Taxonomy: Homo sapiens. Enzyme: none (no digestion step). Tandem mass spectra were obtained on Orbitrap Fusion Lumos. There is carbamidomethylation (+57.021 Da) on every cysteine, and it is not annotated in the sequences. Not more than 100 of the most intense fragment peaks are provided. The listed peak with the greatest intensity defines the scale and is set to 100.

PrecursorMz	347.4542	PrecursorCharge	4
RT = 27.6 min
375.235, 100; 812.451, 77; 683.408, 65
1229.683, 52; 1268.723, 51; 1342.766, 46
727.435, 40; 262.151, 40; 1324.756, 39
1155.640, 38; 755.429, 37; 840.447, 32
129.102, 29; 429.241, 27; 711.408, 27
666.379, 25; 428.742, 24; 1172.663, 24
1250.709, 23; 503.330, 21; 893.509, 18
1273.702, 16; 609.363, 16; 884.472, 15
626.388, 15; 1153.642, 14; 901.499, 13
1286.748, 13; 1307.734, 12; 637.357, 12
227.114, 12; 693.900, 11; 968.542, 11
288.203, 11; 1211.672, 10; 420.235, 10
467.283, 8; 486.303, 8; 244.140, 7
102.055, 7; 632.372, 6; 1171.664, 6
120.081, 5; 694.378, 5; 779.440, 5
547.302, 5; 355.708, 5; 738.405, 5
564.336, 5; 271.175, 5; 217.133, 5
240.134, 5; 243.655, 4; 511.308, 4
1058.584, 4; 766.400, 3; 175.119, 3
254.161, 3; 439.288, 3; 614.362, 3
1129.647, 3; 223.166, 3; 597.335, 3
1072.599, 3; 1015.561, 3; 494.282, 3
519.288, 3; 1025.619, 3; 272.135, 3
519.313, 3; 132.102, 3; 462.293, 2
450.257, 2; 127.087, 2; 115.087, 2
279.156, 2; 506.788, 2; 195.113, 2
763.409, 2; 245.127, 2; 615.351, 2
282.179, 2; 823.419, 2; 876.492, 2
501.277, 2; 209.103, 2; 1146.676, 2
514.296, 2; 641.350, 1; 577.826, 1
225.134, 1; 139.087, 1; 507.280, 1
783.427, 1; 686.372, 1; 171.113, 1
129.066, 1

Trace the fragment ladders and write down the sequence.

Precursor m/z = 347.4542, charge = 4+, neutral mass = 1385.788 Da.

y ladder, read from the C-terminal end, beginning with water plus a proton (19.018):
y1 132.102: +113.084 = L/I
y2 288.203: +156.101 = R
y3 375.235: +87.032 = S
y4 503.330: +128.095 = K
y5 632.372: +129.042 = E
y6 779.440: +147.068 = F
y7 876.492: +97.052 = P
Spacing between the final y ion and MH+: 510.30 = a gap, not read here

b ladder, starting at 1.007 for a proton, read from the N-terminus:
b 511.308: +510.301 = a gap, not read here
b 755.429: +244.121 = a gap that may be F + P, or L/I + M (this step gives no order)
b 884.472: +129.043 = E

These steps get as far as [gap 510.301]PFEKSRL, leaving the gaps open. I and L are not distinguished.

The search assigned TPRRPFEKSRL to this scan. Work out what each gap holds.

510.301 = TPRR (calculated 510.303)
Its calculated mass is 1385.789 Da, and the precursor gives 1385.788.

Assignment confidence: near certain
Annotation:
132.102 y1
288.203 y2
375.235 y3
503.330 y4
632.372 y5
779.440 y6
876.492 y7
511.308 b4
755.429 b6
884.472 b7
506.788 b8++
271.175 y2-NH3
486.303 y4-NH3
243.655 y4-NH3++
614.362 y5-H2O
615.351 y5-NH3
1015.561 y8-NH3
1171.664 y9-NH3
1268.723 y10-NH3
494.282 b4-NH3
738.405 b6-NH3
171.113 a2
727.435 a6
693.900 precursor++
501.277 int. EKSR
783.427 int. PRRPFE
102.055 immonium E
120.081 immonium F